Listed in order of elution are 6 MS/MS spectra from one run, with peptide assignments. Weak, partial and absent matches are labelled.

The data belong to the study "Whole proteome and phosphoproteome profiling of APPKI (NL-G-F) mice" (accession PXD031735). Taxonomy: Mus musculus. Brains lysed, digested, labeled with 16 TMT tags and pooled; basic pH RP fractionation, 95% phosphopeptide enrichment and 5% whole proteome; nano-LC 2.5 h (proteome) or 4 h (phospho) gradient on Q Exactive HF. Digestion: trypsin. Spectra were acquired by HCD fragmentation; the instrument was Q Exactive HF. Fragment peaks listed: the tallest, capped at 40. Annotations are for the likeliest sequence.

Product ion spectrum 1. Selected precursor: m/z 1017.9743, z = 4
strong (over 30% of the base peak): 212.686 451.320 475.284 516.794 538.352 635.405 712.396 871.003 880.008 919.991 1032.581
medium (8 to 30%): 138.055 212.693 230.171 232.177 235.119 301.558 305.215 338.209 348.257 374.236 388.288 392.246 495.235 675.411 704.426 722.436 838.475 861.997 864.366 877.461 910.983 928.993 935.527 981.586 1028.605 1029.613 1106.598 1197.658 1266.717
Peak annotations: 451.320 y1 | 538.352 y2 | 675.411 y3 | 338.209 y3++ | 838.475 y4 | 935.527 y5 | 1032.581 y6 | 516.794 y6++ | 981.586 b3 | 1197.658 b5 | 495.235 int PPYH | 305.215 whole tag
Call: [TMTpro]-EK[TMTpro]DTDSTGS[Phospho]PDRDGMQPS[Phospho]PHEPPYHSK[TMTpro] via the M+1 peak
Estimated confidence: 40%
Could also be: [TMTpro]-EK[TMTpro]DTDS[Phospho]TGS[Phospho]PDRDGMQPSPHEPPYHSK[TMTpro] via the M+1 peak, 10%; [TMTpro]-EK[TMTpro]DTDS[Phospho]TGSPDRDGMQPS[Phospho]PHEPPYHSK[TMTpro] via the M+1 peak, 10%; [TMTpro]-EK[TMTpro]DTDST[Phospho]GSPDRDGMQPS[Phospho]PHEPPYHSK[TMTpro] via the M+1 peak, 10%
Same sequence; the site is what is uncertain.

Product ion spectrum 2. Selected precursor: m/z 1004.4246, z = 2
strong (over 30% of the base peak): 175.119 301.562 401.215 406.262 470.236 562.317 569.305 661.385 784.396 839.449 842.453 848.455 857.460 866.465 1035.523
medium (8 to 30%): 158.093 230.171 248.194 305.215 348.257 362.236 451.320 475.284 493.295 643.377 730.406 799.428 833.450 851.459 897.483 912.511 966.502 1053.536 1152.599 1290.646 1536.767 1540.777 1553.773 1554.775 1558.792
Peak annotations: 175.119 y1 | 401.215 y3 | 406.262 b1 | 493.295 b2 | 158.093 y1-NH3 | 470.236 y4-H3PO4 | 569.305 y5-H3PO4 | 784.396 y7-H3PO4 | 897.483 y8-H3PO4 | 475.284 b2-H2O | 562.317 b3-H3PO4 | 661.385 b4-H3PO4 | 305.215 whole tag
Call: [TMTpro]-TSS[Phospho]VSS[Phospho]ISQVS[Phospho]PER
Estimated confidence: 40%
Could also be: [TMTpro]-TSS[Phospho]VS[Phospho]SISQVS[Phospho]PER, 40%; [TMTpro]-TSSVS[Phospho]S[Phospho]ISQVS[Phospho]PER, 10%
Same sequence; the site is what is uncertain.

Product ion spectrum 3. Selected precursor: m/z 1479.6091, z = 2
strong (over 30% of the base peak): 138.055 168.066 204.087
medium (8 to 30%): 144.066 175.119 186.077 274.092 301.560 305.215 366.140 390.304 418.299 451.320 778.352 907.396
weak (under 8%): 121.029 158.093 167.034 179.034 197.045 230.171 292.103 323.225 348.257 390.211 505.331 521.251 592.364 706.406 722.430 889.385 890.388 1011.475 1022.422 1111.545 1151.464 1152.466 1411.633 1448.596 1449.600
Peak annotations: 175.119 y1 | 390.211 y3 | 521.251 y4 | 778.352 y7 | 907.396 y8 | 1022.422 y9 | 1151.464 y10 | 418.299 b1 | 505.331 b2 | 592.364 b3 | 706.406 b4 | 158.093 y1-NH3 | 889.385 y8-H2O | 1448.596 y13-H3PO4 | 390.304 a1 | 305.215 whole tag | 890.388 y8-H2O iso1 | 1152.466 y10 iso1 | 1449.600 y13-H3PO4 iso1
Call: [TMTpro]-LSSNC[Carbamidomethyl]SGVEGDVT[Phospho]DEDEGAEMSQR via the M+2 peak
Estimated confidence: 55%
Could also be: [TMTpro]-LSSNC[Carbamidomethyl]S[Phospho]GVEGDVTDEDEGAEMSQR via the M+2 peak, 40%
Same sequence; the site is what is uncertain.

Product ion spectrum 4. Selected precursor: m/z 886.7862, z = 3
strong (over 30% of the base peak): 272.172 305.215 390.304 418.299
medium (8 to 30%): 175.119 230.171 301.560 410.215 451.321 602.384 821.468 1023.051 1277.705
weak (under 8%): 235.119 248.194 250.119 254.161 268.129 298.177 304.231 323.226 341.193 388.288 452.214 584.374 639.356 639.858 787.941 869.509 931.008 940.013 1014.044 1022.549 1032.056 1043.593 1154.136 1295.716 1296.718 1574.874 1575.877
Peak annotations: 175.119 y1 | 272.172 y2 | 418.299 b1 | 602.384 b3 | 254.161 y2-H2O | 341.193 y3-H3PO4 | 1295.716 y9-H3PO4 | 584.374 b3-H2O | 869.509 b6-H3PO4 | 390.304 a1 | 235.119 int PH | 298.177 int PLS | 305.215 whole tag | 1296.718 y9-H3PO4 iso1
Call: [TMTpro]-LPSPTS[Phospho]PLSPHSNK[TMTpro]SS[Phospho]PR via the M+1 peak
Estimated confidence: 25%
Could also be: [TMTpro]-LPSPTSPLS[Phospho]PHSNK[TMTpro]SS[Phospho]PR via the M+1 peak, 25%; [TMTpro]-LPSPT[Phospho]SPLSPHSNK[TMTpro]SS[Phospho]PR via the M+1 peak, 15%
Same sequence; the site is what is uncertain.

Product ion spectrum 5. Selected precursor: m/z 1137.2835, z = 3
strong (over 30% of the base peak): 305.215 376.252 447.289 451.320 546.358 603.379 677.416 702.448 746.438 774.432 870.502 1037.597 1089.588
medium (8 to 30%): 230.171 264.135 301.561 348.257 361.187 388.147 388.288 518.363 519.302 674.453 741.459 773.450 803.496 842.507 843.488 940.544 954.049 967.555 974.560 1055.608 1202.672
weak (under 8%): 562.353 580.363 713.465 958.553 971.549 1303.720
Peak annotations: 451.320 y1 | 580.363 y2 | 677.416 y3 | 376.252 b1 | 447.289 b2 | 546.358 b3 | 603.379 b4 | 702.448 b5 | 803.496 b6 | 974.560 b8 | 1089.588 b9 | 1202.672 b10 | 1303.720 b11 | 562.353 y2-H2O | 746.438 y4-H3PO4 | 843.488 y5-H3PO4 | 940.544 y6-H3PO4 | 1037.597 y7-H3PO4 | 519.302 y7-H3PO4++ | 954.049 y12-H3PO4++ | 842.507 b7-H2O | 348.257 a1 | 518.363 a3 | 674.453 a5 | 388.147 int TGND | 741.459 int PPNK[TMTpro] | 773.450 int PNK[TMTpro]E | 870.502 int PPNK[TMTpro]E | 967.555 int PPNK[TMTpro]EP | 305.215 whole tag
Call: [TMTpro]-AAVGVTGNDITTPPNK[TMTpro]EPPPS[Phospho]PEK[TMTpro] via the M+1 peak
Estimated confidence: 99%
Modifications: a TMTpro tag on the N-terminus, a TMTpro tag on K16, phosphorylation on S21 and a TMTpro tag on K24; Order not shown by the fragments: G7-N8, T12-S21

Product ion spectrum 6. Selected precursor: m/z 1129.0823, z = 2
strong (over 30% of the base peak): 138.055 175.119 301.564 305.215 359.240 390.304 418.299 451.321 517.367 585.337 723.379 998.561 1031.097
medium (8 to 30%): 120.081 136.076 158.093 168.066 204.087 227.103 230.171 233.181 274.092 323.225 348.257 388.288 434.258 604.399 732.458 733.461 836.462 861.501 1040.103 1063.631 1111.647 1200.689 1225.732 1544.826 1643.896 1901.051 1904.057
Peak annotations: 175.119 y1 | 359.240 y3 | 585.337 y5 | 418.299 b1 | 517.367 b2 | 604.399 b3 | 732.458 b4 | 861.501 b5 | 998.561 b6 | 1111.647 b7 | 158.093 y1-NH3 | 390.304 a1 | 227.103 int PE | 305.215 whole tag | 733.461 b4 iso1
Call: [TMTpro]-LVSQEHLLLS[Phospho]S[Phospho]PEALR via the M+1 peak
Estimated confidence: 90%
Modifications: a TMTpro tag on the N-terminus, phosphorylation on S10 and phosphorylation on S11; Order not shown by the fragments: L8-S11, P12-E13, A14-L15